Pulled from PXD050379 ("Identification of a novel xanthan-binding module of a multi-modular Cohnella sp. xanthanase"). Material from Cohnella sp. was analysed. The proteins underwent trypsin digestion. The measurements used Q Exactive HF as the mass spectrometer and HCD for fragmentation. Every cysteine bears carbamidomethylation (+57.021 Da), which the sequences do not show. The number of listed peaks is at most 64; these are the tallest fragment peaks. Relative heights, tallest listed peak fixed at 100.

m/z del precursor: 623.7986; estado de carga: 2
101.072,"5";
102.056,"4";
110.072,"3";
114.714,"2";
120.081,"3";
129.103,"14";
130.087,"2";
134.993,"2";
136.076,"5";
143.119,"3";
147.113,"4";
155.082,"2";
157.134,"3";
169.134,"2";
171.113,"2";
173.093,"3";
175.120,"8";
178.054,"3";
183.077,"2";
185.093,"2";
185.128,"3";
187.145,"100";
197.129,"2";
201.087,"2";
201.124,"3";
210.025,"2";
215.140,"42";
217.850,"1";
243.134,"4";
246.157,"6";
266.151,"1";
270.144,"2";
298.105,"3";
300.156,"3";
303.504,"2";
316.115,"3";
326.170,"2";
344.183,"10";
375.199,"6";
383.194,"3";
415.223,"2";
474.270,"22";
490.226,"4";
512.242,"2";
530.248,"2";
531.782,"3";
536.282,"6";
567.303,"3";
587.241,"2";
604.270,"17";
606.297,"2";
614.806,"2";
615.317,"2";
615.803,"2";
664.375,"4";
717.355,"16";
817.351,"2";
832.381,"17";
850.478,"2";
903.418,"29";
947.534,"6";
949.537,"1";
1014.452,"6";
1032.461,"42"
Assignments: 102.056 is imm. E, 173.093 is int EA-28, 175.120 is y1, 183.077 is int EA-18, 187.145 is a2, 197.129 is b2-18, 201.087 is int EA, 215.140 is b2, 243.134 is int IE, 246.157 is y2, 298.105 is int EAD-18, 300.156 is int ADI, 316.115 is int EAD, 326.170 is b3-18, 344.183 is b3, 375.199 is y3, 415.223 is b4, 490.226 is y4, 530.248 is b5, 587.241 is y5-17, 604.270 is y5, 717.355 is y6, 832.381 is y7, 903.418 is y8, 1014.452 is y9-18, 1032.461 is y9
Peptide: TIEADINDEAR
Posterior probability: 0.99
Next best: n/a
Molecular formula: C50H83N15O22
Precursor error: -0.9 ppm
Bonds covered: 9 of 10
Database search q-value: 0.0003
Measured neutral mass: 1245.583 Da